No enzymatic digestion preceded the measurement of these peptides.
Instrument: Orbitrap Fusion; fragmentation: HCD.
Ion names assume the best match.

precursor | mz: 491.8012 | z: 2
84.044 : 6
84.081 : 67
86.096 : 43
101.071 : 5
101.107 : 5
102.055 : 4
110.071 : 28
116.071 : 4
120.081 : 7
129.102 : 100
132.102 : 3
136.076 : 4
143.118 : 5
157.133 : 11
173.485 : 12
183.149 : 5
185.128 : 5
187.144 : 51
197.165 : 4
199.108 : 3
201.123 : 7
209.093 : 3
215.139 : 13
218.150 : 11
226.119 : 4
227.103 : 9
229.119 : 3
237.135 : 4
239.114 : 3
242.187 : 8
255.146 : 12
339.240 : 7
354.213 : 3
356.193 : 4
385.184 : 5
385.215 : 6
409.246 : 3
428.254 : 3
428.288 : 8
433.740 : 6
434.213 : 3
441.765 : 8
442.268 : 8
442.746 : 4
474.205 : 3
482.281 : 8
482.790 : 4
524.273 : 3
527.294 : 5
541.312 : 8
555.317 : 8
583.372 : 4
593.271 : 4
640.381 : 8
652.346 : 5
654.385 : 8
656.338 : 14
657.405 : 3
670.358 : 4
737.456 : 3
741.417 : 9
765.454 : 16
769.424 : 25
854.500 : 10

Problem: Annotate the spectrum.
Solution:
84.081	Imm-K-NH3
86.096	Imm-L/I
765.454	b7
218.150	y2
854.500	y8
741.417	y7
555.317	b5
242.187	b2
428.288	y4
654.385	y6
339.240	internal-PLK
201.123	y2-NH3
84.044	Imm-E-H2O
101.107	a1
102.055	Imm-E
737.456	a7
409.246	b4-NH3

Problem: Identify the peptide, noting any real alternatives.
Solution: KLSPEPLKA, very strong
Probably co-isolated: TLIDKGTHV/2 at m/z 492.28, with b2 215.139, y2 255.146, y3 356.193, y5 541.312, y6 656.338, y7 769.424